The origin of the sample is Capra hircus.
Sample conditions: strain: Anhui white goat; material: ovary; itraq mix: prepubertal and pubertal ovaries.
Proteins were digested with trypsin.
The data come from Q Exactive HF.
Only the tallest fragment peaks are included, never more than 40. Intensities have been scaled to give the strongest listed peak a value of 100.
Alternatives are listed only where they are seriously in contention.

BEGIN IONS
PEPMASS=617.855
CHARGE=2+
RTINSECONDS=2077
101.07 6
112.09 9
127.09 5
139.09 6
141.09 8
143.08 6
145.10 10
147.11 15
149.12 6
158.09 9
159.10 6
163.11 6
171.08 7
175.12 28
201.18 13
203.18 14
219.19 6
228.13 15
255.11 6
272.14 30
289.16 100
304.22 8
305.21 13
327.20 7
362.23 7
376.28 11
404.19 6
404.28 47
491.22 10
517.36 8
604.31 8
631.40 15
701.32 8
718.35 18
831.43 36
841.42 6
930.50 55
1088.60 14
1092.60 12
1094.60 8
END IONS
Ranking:
- (itraq8)-VINLSDNR (prob. 0.90)
- (itraq8)-VLNLSDNR (prob. 0.10)
I/L variants: identical fragment masses.
Formula: C45[13C]7H91N16[15N]O17; Share of listed intensity explained: 59%; Precursor neutral mass: 1233.695 Da
Assignments, taking the likeliest candidate: 112.09 Imm-R-NH3; 158.09 y1-NH3; 175.12 y1; 228.13 int IN; 272.14 y2-NH3; 289.16 y2; 376.28 a1; 404.19 y3; 404.28 b1; 491.22 y4; 517.36 b2; 604.31 y5; 631.40 b3; 701.32 y6-NH3; 718.35 y6; 831.43 y7